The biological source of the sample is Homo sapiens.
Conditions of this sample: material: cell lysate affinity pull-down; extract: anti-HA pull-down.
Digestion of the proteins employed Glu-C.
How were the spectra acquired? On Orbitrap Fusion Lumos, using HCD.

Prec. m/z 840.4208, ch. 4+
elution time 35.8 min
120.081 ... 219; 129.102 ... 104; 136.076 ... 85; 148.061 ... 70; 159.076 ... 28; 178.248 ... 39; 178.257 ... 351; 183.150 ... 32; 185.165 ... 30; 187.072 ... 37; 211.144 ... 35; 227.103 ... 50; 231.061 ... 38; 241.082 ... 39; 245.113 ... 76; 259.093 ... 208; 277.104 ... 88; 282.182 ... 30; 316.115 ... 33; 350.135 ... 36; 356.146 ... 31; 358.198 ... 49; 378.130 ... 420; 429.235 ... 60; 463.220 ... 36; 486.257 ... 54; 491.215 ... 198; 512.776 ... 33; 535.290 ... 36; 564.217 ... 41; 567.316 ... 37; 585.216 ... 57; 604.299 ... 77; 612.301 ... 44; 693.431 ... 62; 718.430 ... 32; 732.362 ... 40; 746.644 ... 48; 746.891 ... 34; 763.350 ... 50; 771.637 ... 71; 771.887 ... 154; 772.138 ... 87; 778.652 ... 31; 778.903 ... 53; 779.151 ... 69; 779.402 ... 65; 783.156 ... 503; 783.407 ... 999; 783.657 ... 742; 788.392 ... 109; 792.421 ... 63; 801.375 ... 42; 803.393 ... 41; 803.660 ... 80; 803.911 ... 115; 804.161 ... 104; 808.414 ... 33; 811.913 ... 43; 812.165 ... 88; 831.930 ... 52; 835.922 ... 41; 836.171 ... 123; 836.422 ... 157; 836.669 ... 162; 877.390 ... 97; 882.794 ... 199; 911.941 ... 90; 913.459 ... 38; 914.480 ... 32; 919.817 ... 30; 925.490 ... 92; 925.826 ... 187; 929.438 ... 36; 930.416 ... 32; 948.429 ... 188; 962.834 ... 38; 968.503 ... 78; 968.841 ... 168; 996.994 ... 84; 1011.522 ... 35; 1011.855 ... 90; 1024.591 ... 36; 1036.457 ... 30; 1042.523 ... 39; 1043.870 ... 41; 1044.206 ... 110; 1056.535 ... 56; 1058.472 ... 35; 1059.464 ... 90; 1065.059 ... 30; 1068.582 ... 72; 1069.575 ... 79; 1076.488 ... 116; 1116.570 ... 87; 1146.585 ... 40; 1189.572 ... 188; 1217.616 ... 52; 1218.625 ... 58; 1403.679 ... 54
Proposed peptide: GGDPEEKGVDRLLGLGSASGSVGRVAMSREDKE - high, 90%
Elemental formula: C137H232N44O52S; Precursor mass error: -1.2 ppm; Explained intensity: 44%; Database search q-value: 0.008; From protein: Multiple myeloma tumor-associated protein 2 (MMTAG2, Q9BU76); Protein positions: 107-139; Neutral mass: 3357.654 Da
Fragment matches:
148.06: y(1)
585.22: b(6)
732.36: y(13)++
783.16: y(30)++++
783.41: y(30)++++ isotope
783.66: y(30)++++ 2nd isotope
792.42: y(23)+++
811.91: y(31)++++
812.17: y(31)++++ isotope
831.93: b(17)-H2O++
835.92: p-H2O++++
836.17: p-NH3++++
836.42: p-NH3++++ isotope
836.67: p-NH3++++ 2nd isotope
882.79: y(26)+++
911.94: y(18)++
925.49: y(27)+++
925.83: y(27)+++ isotope
968.50: y(28)+++
968.84: y(28)+++ isotope
996.99: y(20)++
1011.52: y(29)+++
1011.86: y(29)+++ isotope
1043.87: y(30)+++
1044.21: y(30)+++ isotope